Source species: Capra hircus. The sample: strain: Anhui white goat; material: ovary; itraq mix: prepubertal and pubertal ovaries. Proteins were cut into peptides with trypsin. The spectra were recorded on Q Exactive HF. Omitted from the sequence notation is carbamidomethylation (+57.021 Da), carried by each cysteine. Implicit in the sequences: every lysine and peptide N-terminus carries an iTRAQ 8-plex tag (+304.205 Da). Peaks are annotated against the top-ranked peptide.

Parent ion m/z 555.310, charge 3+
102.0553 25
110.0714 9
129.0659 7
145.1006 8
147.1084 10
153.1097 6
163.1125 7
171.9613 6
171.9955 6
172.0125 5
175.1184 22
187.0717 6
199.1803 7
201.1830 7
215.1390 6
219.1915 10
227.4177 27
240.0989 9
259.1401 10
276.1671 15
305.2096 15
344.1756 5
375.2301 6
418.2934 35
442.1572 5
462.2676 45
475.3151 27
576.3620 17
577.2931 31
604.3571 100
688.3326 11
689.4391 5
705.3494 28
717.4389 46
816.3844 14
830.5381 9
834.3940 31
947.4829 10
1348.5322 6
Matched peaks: imm(E) (102.06), y1 (175.12), internal-GE (187.07), y2-17 (259.14), y2 (276.17), tag ion (305.21), y6-18(2+) (344.18), y3 (375.23), b1 (418.29), y4 (462.27), b2 (475.32), a3 (576.36), y5 (577.29), b3 (604.36), y6-17 (688.33), y6 (705.35), b4 (717.44), y7-18 (816.38), b5 (830.54), y7 (834.39), y8 (947.48)
Proposed peptides:
#1 IGELLEQDSVTR	99%
PTMs: only the fixed ones
Formula: C64[13C]7H122N19[15N]O25
Monoisotopic mass: 1662.9095 Da
Measured neutral mass: 1662.908 Da
Residues the ladder does not order: none